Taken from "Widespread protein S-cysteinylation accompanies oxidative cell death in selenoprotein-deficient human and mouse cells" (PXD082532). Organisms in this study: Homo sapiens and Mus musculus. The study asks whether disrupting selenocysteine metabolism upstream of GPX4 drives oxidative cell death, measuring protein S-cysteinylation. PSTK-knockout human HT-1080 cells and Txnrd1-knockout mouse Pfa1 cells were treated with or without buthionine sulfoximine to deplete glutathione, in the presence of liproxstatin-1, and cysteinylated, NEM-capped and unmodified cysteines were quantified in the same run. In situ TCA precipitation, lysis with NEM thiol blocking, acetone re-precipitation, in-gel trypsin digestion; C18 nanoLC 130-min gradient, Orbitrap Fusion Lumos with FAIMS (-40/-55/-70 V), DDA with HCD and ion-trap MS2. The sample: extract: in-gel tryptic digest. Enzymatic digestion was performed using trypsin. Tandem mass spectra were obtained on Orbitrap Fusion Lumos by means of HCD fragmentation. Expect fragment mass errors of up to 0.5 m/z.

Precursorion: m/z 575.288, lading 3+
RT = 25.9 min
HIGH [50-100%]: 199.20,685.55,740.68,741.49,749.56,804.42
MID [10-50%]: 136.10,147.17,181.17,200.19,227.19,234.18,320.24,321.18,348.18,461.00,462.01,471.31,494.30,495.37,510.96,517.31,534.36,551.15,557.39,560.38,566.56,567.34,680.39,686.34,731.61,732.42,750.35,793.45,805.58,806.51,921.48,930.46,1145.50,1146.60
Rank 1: [+42.0106]-AIQGGTSHHLGQNFSK, fair, 80%; or something unlisted, speculative, 20%
Peak assignments: 147.17 y1 | 199.20 a2 | 227.19 b2 | 234.18 y2 | 534.36 y9(2+) | 551.15 b11(2+) | 680.39 y6 | 685.55 y13(2+) | 749.56 y14(2+) | 793.45 y7 | 930.46 y8